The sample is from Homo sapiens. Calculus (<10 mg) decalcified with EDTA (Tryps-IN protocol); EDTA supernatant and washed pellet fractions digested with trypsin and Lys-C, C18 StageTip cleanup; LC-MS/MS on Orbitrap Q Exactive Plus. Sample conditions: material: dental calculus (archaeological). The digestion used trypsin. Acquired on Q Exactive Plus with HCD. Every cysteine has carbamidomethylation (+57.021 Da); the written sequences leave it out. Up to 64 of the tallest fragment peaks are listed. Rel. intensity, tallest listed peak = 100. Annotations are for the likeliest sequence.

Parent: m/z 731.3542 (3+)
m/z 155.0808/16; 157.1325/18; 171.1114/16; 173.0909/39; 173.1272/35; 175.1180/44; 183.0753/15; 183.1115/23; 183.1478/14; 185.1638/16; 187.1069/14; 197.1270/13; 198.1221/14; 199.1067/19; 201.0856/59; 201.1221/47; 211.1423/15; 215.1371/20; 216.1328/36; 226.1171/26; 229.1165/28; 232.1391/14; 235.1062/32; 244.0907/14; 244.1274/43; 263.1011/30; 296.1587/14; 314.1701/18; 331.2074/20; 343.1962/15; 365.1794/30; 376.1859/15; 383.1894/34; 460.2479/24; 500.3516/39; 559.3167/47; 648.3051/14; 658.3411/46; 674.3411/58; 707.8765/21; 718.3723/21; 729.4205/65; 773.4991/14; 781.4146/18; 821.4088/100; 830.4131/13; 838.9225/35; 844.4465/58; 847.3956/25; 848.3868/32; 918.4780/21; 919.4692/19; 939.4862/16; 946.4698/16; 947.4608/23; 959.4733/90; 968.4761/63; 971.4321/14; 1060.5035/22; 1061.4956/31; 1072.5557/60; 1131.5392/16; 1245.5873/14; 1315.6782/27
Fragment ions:
mz,ion
175.12,y1
232.14,y2
331.21,y3
460.25,y4
559.32,y5
674.34,y6
821.41,y7
847.40,b8
918.48,a9
946.47,b9
968.48,y8
1060.50,b10
1131.54,y9
1245.59,y10
Possible peptides:
- AREQTFGGVNYFFDVEVGR at M+1 0.40
- AREQ(+0.98)TFGGVNYFFDVEVGR 0.30
- AREQTFGGVN(+0.98)YFFDVEVGR 0.15
Organism: Homo sapiens
Measured neutral mass: 2191.041 Da (M+1 peak)